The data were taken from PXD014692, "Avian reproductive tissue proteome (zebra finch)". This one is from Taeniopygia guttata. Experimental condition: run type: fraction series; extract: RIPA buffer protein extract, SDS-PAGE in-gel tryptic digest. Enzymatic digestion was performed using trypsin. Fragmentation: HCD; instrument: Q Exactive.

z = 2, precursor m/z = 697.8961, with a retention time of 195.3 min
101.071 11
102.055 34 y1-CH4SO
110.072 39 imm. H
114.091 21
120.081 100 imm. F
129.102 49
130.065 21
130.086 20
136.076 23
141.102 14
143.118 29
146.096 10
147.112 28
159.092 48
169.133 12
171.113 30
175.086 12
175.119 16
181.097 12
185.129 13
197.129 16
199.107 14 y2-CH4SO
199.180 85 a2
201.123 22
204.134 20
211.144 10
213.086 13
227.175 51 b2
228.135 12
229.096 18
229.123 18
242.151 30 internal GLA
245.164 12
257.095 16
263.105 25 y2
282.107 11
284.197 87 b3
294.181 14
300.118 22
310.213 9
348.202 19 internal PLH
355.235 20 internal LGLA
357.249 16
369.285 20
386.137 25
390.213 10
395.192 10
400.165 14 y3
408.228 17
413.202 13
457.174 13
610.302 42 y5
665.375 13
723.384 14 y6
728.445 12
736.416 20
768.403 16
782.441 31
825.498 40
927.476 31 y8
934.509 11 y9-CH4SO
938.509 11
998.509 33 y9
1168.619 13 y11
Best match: LLGLAGFLPLHPM(ox)
Assignment confidence: about even, 50%
Other candidates: LLGLAGFLPLHP(ox)M [about even, 50%]
Same sequence; the site is what is uncertain.
Taxon: Taeniopygia guttata | Neutral mass: 1393.778 Da